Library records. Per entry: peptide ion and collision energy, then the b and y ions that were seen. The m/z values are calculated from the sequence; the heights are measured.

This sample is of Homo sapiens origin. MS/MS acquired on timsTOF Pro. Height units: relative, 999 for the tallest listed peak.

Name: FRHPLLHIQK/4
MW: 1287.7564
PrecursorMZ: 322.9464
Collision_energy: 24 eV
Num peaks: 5
304.177 196 b2
376.245 999 y6^2+
441.236 803 b3
651.373 696 b5
985.594 178 y8

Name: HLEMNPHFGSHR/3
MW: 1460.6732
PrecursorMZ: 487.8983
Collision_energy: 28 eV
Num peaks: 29
251.150 231 b2
302.154 78 y5^2+
312.178 80 y2
313.142 84 b5^2+
370.683 103 y6^2+
380.193 179 b3
399.210 150 y3
419.209 170 y7^2+
430.198 215 b7^2+
456.231 447 y4
476.231 60 y8^2+
503.732 57 b8^2+
511.233 290 b4
532.243 72 b9^2+
541.751 64 y9^2+
575.759 128 b10^2+
603.300 999 y5
606.272 98 y10^2+
625.276 748 b5
644.288 32 b11^2+
662.814 115 y11^2+
722.329 162 b6
740.359 276 y6
837.411 178 y7
859.388 56 b7
951.454 76 y8
1006.456 16 b8
1082.495 60 y9
1211.537 37 y10

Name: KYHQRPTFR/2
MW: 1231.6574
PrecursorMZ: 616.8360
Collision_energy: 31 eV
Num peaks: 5
292.166 217 b2
429.224 999 b3
520.288 652 y4
713.384 869 b5
804.448 956 y6

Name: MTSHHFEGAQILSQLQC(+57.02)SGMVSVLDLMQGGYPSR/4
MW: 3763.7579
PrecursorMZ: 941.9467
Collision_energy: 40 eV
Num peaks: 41
262.151 362 y2
359.204 595 y3
382.688 392 y7^2+
448.208 153 y8^2+
457.186 74 b4
464.193 374 b8^2+
499.711 337 b9^2+
522.267 441 y4
562.264 288 y10^2+
563.740 411 b10^2+
579.289 288 y5
594.245 67 b5
618.806 270 y11^2+
620.282 355 b11^2+
636.310 999 y6
676.824 190 b12^2+
711.856 123 y13^2+
720.340 153 b13^2+
741.314 61 b6
764.369 662 y7
784.370 202 b14^2+
840.912 282 b15^2+
870.356 288 b7
895.409 92 y8
904.941 251 b16^2+
978.952 147 y18^2+
998.415 74 b9
1008.493 313 y9
1056.983 74 b19^2+
1122.503 159 b20^2+
1123.520 276 y10
1172.038 80 b21^2+
1207.069 337 y22^2+
1215.554 233 b22^2+
1239.557 141 b11
1265.088 67 b23^2+
1379.143 135 b25^2+
1422.705 349 y13
1435.685 61 b26^2+
1565.235 178 b28^2+
1680.816 135 b15

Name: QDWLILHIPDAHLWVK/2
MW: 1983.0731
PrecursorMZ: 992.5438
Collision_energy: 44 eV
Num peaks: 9
430.172 442 b3
432.261 211 y3
543.256 500 b4
656.340 480 b5
682.404 192 y5
906.483 192 b7
965.520 615 y8
1019.567 730 b8
1078.604 999 y9

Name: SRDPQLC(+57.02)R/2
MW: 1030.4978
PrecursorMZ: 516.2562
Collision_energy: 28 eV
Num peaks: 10
244.140 162 b2
335.150 287 y2
359.167 562 b3
448.234 46 y3
456.220 179 b4
576.292 254 y4
584.279 100 b5
673.345 999 y5
697.363 87 b6
788.372 287 y6

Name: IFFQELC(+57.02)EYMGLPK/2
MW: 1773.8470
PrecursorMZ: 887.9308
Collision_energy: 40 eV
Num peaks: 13
244.166 683 y2
261.160 999 b2
357.250 696 y3
408.228 405 b3
414.271 367 y4
536.287 164 b4
545.312 911 y5
665.329 253 b5
708.375 734 y6
837.417 278 y7
997.448 683 y8
1110.532 557 y9
1239.575 303 y10

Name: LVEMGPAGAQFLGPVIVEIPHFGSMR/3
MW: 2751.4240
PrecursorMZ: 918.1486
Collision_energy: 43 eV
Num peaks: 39
213.160 287 b2
306.159 183 y2
342.202 500 b3
367.674 262 y6^2+
416.200 346 y7^2+
450.213 200 y4
473.243 275 b4
530.264 329 b5
537.263 179 y9^2+
586.798 258 y10^2+
597.281 233 y5
627.317 50 b6
643.340 196 y11^2+
698.354 54 b7
734.340 87 y6
741.400 137 y13^2+
755.376 179 b8
769.911 67 y14^2+
826.413 204 b9
826.453 362 y15^2+
831.393 999 y7
899.987 400 y16^2+
944.477 83 y8
954.471 221 b10
964.017 258 y17^2+
999.535 266 y18^2+
1028.046 408 y19^2+
1063.564 133 y20^2+
1073.520 100 y9
1101.540 108 b11
1112.091 42 y21^2+
1140.602 191 y22^2+
1172.588 50 y10
1180.627 187 b23^2+
1206.122 216 y23^2+
1270.643 46 y24^2+
1271.645 287 b13
1368.698 154 b14
1481.793 104 y13